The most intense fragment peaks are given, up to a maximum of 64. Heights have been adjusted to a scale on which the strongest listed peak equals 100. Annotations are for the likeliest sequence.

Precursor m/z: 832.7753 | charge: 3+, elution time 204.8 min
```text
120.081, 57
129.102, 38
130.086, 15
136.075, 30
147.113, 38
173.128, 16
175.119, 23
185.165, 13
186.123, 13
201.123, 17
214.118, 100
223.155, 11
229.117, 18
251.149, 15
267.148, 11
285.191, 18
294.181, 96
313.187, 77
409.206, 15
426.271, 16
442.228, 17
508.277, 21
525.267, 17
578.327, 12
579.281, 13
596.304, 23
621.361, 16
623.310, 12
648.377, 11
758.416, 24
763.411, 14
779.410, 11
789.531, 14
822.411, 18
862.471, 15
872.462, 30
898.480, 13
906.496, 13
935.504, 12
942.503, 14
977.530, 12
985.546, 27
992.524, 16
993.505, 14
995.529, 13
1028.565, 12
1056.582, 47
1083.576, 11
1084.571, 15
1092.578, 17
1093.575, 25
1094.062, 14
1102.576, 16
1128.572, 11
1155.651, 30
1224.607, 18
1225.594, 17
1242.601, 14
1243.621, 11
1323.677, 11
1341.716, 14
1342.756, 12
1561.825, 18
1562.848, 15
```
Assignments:
| m/z | ion |
|---|---|
| 147.113 | y1 |
| 294.181 | y2 |
| 409.206 | y3 |
| 508.277 | y4 |
| 621.361 | y5 |
| 758.416 | y6 |
| 872.462 | y7 |
| 985.546 | y8 |
| 1056.582 | y9 |
| 1155.651 | y10 |
| 578.327 | y10^2 |
| 1561.825 | y14 |
| 906.496 | y16^2 |
| 977.530 | y18^2 |
| 1092.578 | y20^2 |
| 214.118 | b2 |
| 313.187 | b3 |
| 442.228 | b4 |
| 822.411 | b8 |
| 935.504 | b9 |
| 992.524 | b10 |
| 1242.601 | b12 |
| 129.102 | y1-18 |
| 130.086 | y1-17 |
| 1083.576 | y20-18^2 |
| 525.267 | b5-18 |
| 596.304 | b6-18 |
| 1224.607 | b12-18 |
| 1323.677 | b13-18 |
| 1093.575 | b21-17^2 |
| 186.123 | a2 |
| 285.191 | a3 |
| 201.123 | VE-28 internal |
| 223.155 | HL-28 internal |
| 229.117 | VE internal |
| 251.149 | HL internal |
| 120.081 | Imm-F |
| 136.075 | Imm-Y |
Putative IDs:
1) [Carbamyl]-GLVETAAHLGYSVVAINHIVDFK, 0.99
Mass error: -5.3 ppm
Backbone bonds with an ion: 19 of 22
From protein: Ribonuclease P protein subunit p30 (RPP30, P78346)
Residues the ladder does not order: G1-L2, Y11-S12

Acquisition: The sample analysed here came from Homo sapiens. The sample: run type: fraction series; strain: HEK293; material: cells; dose: 250 µg peptide; fraction: 04. Digestion was done with trypsin. Peptides were fragmented with HCD.